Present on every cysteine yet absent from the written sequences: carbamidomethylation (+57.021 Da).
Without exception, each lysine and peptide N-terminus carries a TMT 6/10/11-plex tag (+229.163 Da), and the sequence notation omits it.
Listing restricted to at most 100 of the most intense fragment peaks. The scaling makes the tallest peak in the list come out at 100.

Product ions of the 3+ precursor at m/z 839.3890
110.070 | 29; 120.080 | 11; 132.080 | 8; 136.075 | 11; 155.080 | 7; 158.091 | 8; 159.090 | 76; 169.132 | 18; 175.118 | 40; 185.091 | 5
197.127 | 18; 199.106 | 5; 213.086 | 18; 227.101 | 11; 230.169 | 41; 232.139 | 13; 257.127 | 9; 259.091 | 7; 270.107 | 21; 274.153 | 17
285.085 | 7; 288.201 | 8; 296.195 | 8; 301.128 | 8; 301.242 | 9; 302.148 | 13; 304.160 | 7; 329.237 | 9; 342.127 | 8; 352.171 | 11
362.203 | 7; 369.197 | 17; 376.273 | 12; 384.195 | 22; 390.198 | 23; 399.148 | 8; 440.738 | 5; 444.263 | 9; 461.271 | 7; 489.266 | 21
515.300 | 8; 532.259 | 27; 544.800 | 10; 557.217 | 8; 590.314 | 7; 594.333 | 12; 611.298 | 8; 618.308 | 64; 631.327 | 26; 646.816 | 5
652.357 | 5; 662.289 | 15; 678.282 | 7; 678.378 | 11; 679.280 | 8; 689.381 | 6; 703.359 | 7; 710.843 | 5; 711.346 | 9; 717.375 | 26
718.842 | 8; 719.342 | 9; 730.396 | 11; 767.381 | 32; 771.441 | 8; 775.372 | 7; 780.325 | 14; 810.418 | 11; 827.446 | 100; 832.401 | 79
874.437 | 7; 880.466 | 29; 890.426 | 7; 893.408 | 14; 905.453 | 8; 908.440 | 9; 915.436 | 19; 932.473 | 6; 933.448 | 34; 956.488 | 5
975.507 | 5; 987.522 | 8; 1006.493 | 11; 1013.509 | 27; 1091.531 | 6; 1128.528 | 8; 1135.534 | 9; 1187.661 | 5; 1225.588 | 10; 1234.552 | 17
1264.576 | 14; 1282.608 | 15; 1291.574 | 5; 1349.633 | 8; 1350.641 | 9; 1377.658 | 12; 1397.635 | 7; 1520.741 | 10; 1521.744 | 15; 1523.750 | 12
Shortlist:
1. CVEVDTWDGPDGEPVVYHGR, probability 0.99
Mods: only the fixed ones
Chemical formula: C107[13C]4H163N28[15N]O36S
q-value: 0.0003
Peaks accounted for: 827.45 is y7, 832.40 is b5, 159.09 is imm W, 618.31 is b3, 230.17 is whole tag, 175.12 is y1, 933.45 is b6, 110.07 is imm H, 532.26 is y4, 1013.51 is y9, 631.33 is y5, 717.38 is b4, 390.20 is b1, 270.11 is int. DGP, 489.27 is b2, 915.44 is b6-H2O, 197.13 is int. PV, 169.13 is int. PV-CO, 213.09 is int. PD, 369.20 is y3, 1234.55 is b8, 1282.61 is y12, 232.14 is y2, 730.40 is y6, 227.10 is int. EP, 136.08 is imm Y, 810.42 is y7-NH3, 352.17 is y3-NH3, 1225.59 is y11, 301.13 is int. YH, 399.15 is int. PDGE, 158.09 is y1-NH3, 296.20 is int. PVV, 1128.53 is y10, 905.45 is a6, 461.27 is a2, 590.31 is a3, 155.08 is int. GP, 362.20 is a1, 1397.64 is y13, 689.38 is a4, 185.09 is int. PD-CO, 1291.57 is b9, 956.49 is y8, 199.11 is int. EP-CO

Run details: Enzymatic digestion was performed using trypsin. Method used for fragmentation: HCD.